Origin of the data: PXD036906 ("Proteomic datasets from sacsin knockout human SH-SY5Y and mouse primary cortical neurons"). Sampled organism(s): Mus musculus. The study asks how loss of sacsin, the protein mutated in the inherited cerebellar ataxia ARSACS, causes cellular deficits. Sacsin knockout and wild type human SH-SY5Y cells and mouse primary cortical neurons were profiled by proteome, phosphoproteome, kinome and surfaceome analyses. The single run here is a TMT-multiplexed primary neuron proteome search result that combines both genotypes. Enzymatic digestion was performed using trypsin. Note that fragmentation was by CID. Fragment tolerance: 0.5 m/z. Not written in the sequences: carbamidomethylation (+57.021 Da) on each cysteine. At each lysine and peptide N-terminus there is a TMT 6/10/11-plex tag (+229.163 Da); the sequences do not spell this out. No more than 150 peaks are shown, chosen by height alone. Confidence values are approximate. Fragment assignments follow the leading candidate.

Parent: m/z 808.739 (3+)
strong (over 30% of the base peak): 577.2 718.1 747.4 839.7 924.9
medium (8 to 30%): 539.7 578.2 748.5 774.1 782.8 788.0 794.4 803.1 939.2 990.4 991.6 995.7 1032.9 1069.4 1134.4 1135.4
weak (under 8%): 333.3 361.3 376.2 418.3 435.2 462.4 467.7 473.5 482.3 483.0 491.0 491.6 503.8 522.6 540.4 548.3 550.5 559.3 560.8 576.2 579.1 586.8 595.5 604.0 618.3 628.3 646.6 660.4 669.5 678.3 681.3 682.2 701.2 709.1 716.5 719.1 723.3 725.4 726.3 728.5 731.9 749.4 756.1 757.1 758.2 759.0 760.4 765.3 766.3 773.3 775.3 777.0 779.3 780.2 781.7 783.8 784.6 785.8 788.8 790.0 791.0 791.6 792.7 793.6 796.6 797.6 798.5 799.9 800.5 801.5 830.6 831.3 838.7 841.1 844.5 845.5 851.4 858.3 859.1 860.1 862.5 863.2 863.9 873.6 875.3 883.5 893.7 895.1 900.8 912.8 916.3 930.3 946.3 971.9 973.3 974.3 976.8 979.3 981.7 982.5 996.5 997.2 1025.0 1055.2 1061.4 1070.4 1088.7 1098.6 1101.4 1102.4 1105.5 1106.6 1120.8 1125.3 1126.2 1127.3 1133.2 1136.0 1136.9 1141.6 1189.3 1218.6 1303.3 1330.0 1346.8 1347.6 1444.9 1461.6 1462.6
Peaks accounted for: 435.2 is y3, 747.4 is y6, 862.5 is y7, 990.4 is y8, 1105.5 is y9, 1346.8 is y11, 924.9 is y15^2, 1032.9 is y17^2, 361.3 is b1, 577.2 is b3, 678.3 is b4, 539.7 is b7^2, 718.1 is b10^2, 839.7 is b12^2, 939.2 is b14^2, 995.7 is b15^2, 1069.4 is b16^2, 1061.4 is b7-NH3, 803.1 is precursor-H2O^3, 578.2 is b3 iso1, 748.5 is y6 iso1, 1106.6 is y9 iso1, 1347.6 is y11 iso1
Plausible peptides:
1. MTDTERDQIDQDAQIFIR	high, 99%
Mods: only the fixed ones | Monoisotopic mass: 2423.1954 Da | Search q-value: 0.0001 | Protein match: Syntaxin-18 (Stx18, Q8VDS8) | Protein positions: 88-105 | Taxon: Mus musculus | Neutral mass: 2423.195 Da